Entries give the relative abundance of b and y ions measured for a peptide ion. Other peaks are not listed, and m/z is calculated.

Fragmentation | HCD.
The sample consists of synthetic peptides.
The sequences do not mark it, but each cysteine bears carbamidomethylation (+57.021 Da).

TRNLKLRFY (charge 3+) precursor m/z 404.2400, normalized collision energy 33
182.081 : 54 y1
186.603 : 9 b3^2
243.145 : 4 b4^2
258.156 : 155 b2
307.193 : 6 b5^2
329.150 : 82 y2
363.735 : 32 b6^2
372.199 : 608 b3
420.261 : 8 y6^2
441.785 : 61 b7^2
477.282 : 12 y7^2
485.283 : 239 b4
515.319 : 15 b8^2
555.333 : 27 y8^2
598.335 : 999 y4
613.378 : 81 b5
726.430 : 190 y5
839.514 : 6 y6

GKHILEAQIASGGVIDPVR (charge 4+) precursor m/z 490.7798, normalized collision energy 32
175.119 : 149 y1
186.124 : 101 b2
243.637 : 10 y4^2
274.187 : 27 y2
300.179 : 35 y5^2
339.700 : 11 b6^2
371.240 : 999 y3
436.267 : 17 b4
439.248 : 81 b8^2
486.267 : 379 y4
495.790 : 85 b9^2
531.309 : 75 b10^2
549.351 : 12 b5
574.825 : 10 b11^2
599.351 : 273 y5
603.336 : 34 b12^2
631.846 : 164 b13^2
678.393 : 16 b6
681.380 : 55 b14^2
698.420 : 11 y6
755.441 : 13 y7
877.489 : 71 b8
899.495 : 29 y9
990.573 : 31 b9
1061.610 : 13 b10
1262.685 : 46 b13

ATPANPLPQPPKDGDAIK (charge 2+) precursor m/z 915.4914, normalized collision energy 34
147.113 : 44 y1
270.145 : 45 b3
331.234 : 62 y3
455.225 : 36 b5
470.759 : 51 y9^2
503.282 : 143 y5
583.314 : 92 y11^2
618.309 : 44 y6
665.362 : 38 b7
688.383 : 37 y13^2
745.404 : 33 y14^2
746.404 : 48 y7
829.449 : 49 y16^2
843.457 : 88 y8
940.510 : 999 y9
1165.621 : 600 y11
1278.705 : 34 y12
1327.700 : 36 b13
1375.758 : 208 y13
1489.801 : 49 y14

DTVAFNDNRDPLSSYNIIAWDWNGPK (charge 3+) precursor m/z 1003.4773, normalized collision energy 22
217.082 : 33 b2
244.166 : 28 y2
301.187 : 77 y3
316.150 : 84 b3
387.187 : 133 b4
415.230 : 53 y4
451.711 : 11 y7^2
487.230 : 10 y8^2
534.256 : 49 b5
543.772 : 29 y9^2
574.752 : 27 b10^2
601.309 : 115 y5
623.278 : 59 b11^2
648.299 : 21 b6
657.336 : 24 y11^2
679.820 : 90 b12^2
716.336 : 278 y6
723.336 : 97 b13^2
763.326 : 20 b7
766.852 : 34 b14^2
782.383 : 17 y13^2
825.899 : 34 y14^2
848.384 : 46 b15^2
902.416 : 716 y7
905.406 : 385 b16^2
930.968 : 46 y16^2
961.948 : 999 b17^2
973.453 : 882 y8
1018.490 : 140 b18^2
1033.470 : 43 b9
1054.008 : 145 b19^2
1086.537 : 835 y9
1123.553 : 20 y19^2
1147.048 : 18 b20^2
1148.497 : 127 b10
1181.067 : 23 y20^2
1199.621 : 125 y10
1204.561 : 16 b21^2
1238.088 : 55 y21^2
1311.622 : 78 y22^2
1313.664 : 184 y11
1347.141 : 59 y23^2
1358.634 : 158 b12
1445.666 : 79 b13
1476.727 : 35 y12
1532.698 : 29 b14
1563.759 : 28 y13
1650.791 : 27 y14
1695.761 : 29 b15
1809.804 : 21 b16

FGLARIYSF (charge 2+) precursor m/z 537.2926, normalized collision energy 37
166.086 : 603 y1
205.097 : 283 b2
253.118 : 361 y2
273.163 : 41 b5^2
318.181 : 65 b3
329.705 : 6 b6^2
389.218 : 17 b4
416.182 : 20 y3
454.753 : 5 b8^2
545.319 : 409 b5
658.404 : 165 b6
685.367 : 133 y5
756.404 : 571 y6
821.467 : 174 b7
869.488 : 385 y7
908.499 : 139 b8
926.509 : 999 y8

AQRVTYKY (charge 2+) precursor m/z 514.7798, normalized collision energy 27
182.081 : 470 y1
200.103 : 31 b2
310.176 : 255 y2
356.204 : 42 b3
424.243 : 169 b7^2
455.272 : 51 b4
473.239 : 36 y3
556.320 : 209 b5
574.287 : 14 y4
673.356 : 15 y5
719.383 : 999 b6

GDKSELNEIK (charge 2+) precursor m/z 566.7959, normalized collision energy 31
147.113 : 330 y1
173.056 : 49 b2
260.197 : 343 y2
301.151 : 53 b3
372.680 : 14 b7^2
388.183 : 95 b4
389.239 : 45 y3
437.201 : 29 b8^2
480.772 : 452 y8^2
503.282 : 132 y4
517.225 : 72 b5
538.285 : 92 y9^2
616.366 : 211 y5
630.309 : 83 b6
744.352 : 57 b7
745.409 : 265 y6
832.441 : 999 y7
873.395 : 241 b8
960.536 : 68 y8
986.479 : 80 b9

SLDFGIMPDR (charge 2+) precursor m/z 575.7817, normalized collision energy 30
175.119 : 204 y1
201.123 : 466 b2
290.146 : 9 y2
316.150 : 600 b3
387.199 : 382 y3
418.210 : 25 y7^2
463.219 : 23 b4
518.239 : 675 y4
520.240 : 89 b5
631.323 : 240 y5
633.324 : 39 b6
688.345 : 999 y6
835.413 : 579 y7
950.440 : 940 y8

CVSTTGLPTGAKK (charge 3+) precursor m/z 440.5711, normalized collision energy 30
147.113 : 117 y1
260.106 : 104 b2
275.208 : 60 y2
301.187 : 765 y6^2
347.138 : 42 b3
403.266 : 200 y4
436.764 : 39 y9^2
504.314 : 337 y5
530.803 : 52 y11^2
601.367 : 999 y6
606.255 : 114 b6
714.451 : 16 y7
771.472 : 66 y8
872.520 : 63 y9

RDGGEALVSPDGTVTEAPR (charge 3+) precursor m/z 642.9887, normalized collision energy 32
175.119 : 37 y1
258.114 : 6 b5^2
272.135 : 13 b2
272.172 : 101 y2
287.153 : 4 y5^2
293.633 : 45 b6^2
336.687 : 11 y6^2
343.209 : 188 y3
350.175 : 112 b7^2
399.709 : 49 b8^2
443.225 : 113 b9^2
472.251 : 147 y4
515.221 : 103 b5
521.762 : 503 y10^2
565.278 : 185 y11^2
573.299 : 604 y5
586.258 : 532 b6
671.354 : 177 y13^2
672.367 : 318 y6
699.342 : 999 b7
773.415 : 109 y7
798.410 : 540 b8
830.437 : 319 y8
885.442 : 476 b9
945.464 : 251 y9
1042.516 : 521 y10
1097.522 : 25 b11
1129.548 : 231 y11
1154.544 : 19 b12
1228.617 : 24 y12
1255.591 : 24 b13

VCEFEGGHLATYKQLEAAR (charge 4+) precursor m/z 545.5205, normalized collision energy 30
175.119 : 143 y1
246.156 : 62 y2
260.106 : 474 b2
317.193 : 186 y3
344.193 : 94 y6^2
389.149 : 50 b3
408.240 : 125 y7^2
446.236 : 430 y4
458.685 : 54 b8^2
489.772 : 86 y8^2
505.607 : 256 y14^3
540.296 : 172 y9^2
548.622 : 154 y15^3
559.320 : 642 y5
575.814 : 309 y10^2
597.644 : 554 y16^3
632.356 : 260 y11^2
640.659 : 429 y17^3
687.378 : 518 y6
694.002 : 999 y18^3
700.886 : 119 y12^2
729.397 : 101 y13^2
757.907 : 739 y14^2
815.473 : 126 y7
822.429 : 589 y15^2
895.963 : 565 y16^2
960.484 : 83 y17^2
1079.584 : 69 y9

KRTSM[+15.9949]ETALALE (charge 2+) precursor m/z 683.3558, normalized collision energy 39
148.060 : 999 y1
261.145 : 839 y2
285.203 : 95 b2
332.182 : 41 y3
375.184 : 120 b6^2
425.708 : 321 b7^2
461.227 : 876 b8^2
517.769 : 251 b9^2
553.287 : 67 b10^2
620.318 : 116 b5
749.361 : 168 b6
850.409 : 144 b7
921.446 : 518 b8
1034.530 : 220 b9
1105.567 : 249 b10